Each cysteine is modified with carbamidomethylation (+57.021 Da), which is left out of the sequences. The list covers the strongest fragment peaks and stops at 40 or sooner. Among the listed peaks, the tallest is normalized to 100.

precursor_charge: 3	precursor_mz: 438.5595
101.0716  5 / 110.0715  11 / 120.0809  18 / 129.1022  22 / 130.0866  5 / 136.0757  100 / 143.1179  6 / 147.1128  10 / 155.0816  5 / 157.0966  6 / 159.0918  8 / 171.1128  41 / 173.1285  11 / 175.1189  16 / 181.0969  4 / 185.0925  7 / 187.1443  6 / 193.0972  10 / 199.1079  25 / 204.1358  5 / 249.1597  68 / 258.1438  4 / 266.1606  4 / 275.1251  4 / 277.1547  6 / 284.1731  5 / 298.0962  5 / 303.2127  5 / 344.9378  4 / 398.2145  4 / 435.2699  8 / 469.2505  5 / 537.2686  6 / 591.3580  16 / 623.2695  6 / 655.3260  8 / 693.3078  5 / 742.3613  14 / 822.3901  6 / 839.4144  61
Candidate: YIPTPSWANHK
Probability: 0.99
Modified residues: none; Elemental formula: C62H88N16O16; Monoisotopic mass: 1312.6564 Da; Cleavages seen: 8 of 10; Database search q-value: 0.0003; Neutral mass: 1312.657 Da
Ions assigned: imm. H = 110.0715, y1-H2O = 129.1022, y1-NH3 = 130.0866, imm. Y = 136.0757, y1 = 147.1128, int. PS-CO = 157.0966, imm. W = 159.0918, int. PT-CO = 171.1128, int. PT-H2O = 181.0969, int. PS = 185.0925, int. PT = 199.1079, a2 = 249.1597, y2-H2O = 266.1606, b2 = 277.1547, y2 = 284.1731, y3 = 398.2145, y4 = 469.2505, y5 = 655.3260, int. PSWANH = 693.3078, y6 = 742.3613, y7-NH3 = 822.3901, y7 = 839.4144

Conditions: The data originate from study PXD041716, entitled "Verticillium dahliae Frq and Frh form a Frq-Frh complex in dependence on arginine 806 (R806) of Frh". In terms of species, the sample is from Verticillium dahliae JR2. Mycelia grown 2 days in simulated xylem medium in light; GFP-trap pull-down; chloroform-methanol extraction; trypsin digestion with RapiGest; StageTip cleanup; LC-MS/MS on Q Exactive HF (HCD); MaxQuant/Perseus label-free analysis. Sample conditions: strain: JR2; material: mycelium; medium: simulated xylem medium; time: 2 days; extract: GFP pull-down eluate. enzyme=trypsin. Data were collected on Q Exactive HF. These are deconvoluted peaks, so an ion of higher charge, the precursor included, can appear at its 1+ m/z.